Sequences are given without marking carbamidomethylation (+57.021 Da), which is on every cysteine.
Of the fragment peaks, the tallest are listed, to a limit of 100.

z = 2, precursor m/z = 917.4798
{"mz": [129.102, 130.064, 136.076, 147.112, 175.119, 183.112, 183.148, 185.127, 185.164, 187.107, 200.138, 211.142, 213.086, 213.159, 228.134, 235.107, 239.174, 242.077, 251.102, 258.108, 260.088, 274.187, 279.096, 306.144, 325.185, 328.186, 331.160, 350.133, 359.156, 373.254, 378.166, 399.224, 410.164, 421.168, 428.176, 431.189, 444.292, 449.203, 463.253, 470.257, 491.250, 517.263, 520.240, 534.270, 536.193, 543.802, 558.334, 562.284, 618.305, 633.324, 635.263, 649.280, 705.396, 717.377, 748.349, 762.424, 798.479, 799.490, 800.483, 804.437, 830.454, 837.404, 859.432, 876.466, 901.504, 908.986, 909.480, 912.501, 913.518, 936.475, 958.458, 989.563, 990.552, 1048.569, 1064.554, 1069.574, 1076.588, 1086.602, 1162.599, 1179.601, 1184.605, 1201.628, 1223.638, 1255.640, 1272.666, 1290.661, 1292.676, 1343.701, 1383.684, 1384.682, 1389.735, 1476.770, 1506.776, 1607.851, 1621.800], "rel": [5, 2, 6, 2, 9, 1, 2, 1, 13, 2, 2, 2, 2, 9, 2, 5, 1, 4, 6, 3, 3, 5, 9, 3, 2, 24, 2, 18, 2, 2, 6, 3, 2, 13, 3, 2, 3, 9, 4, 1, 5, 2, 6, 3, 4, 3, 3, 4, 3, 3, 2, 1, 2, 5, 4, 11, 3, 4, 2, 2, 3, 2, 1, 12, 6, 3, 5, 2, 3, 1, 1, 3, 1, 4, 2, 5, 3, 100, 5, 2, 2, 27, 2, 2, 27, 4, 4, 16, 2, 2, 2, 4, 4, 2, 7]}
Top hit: IVDYAADPLNGFNAVVR
Certainty: 99%
Mods: none; Chemical formula: C83H128N22O25; Share of listed intensity explained: 74%; Bonds covered: 14 of 16; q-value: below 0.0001; Residues whose order the peaks leave open: I1-V2, P8-L9
Fragment assignments:
ion	m/z
y1 +R	175.119
y2 +V	274.187
y3 +V	373.254
y4 +A	444.292
y5 +N	558.334
y6 +F	705.396
y7 +G	762.424
y8 +N	876.466
y10 +PL	1086.602
y10^2	543.802
y11 +D	1201.628
y12 +A	1272.666
y13 +A	1343.701
y14 +Y	1506.776
y15 +D	1621.800
b2 +IV	213.159
b3 +D	328.186
b4 +Y	491.250
b5 +A	562.284
b6 +A	633.324
b7 +D	748.349
y8-17	859.432
y10-17	1069.574
y11-17	1184.605
y12-17	1255.640
a2	185.164
a4	463.253
int. PL-28	183.148
int. LN-28	200.138
int. PL	211.142
int. DP	213.086
int. LN	228.134
int. YA	235.107
int. DY-28	251.102
int. AAD	258.108
int. DY	279.096
int. YAA	306.144
int. PLN	325.185
int. DYA	350.133
int. VDY	378.166
int. DYAA	421.168
int. VDYA	449.203
Imm-Y	136.076

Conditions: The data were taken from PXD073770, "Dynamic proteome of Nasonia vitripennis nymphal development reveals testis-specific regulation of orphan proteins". The specimen is from Nasonia vitripennis. For digestion, trypsin was used. Data acquired on Q Exactive HF.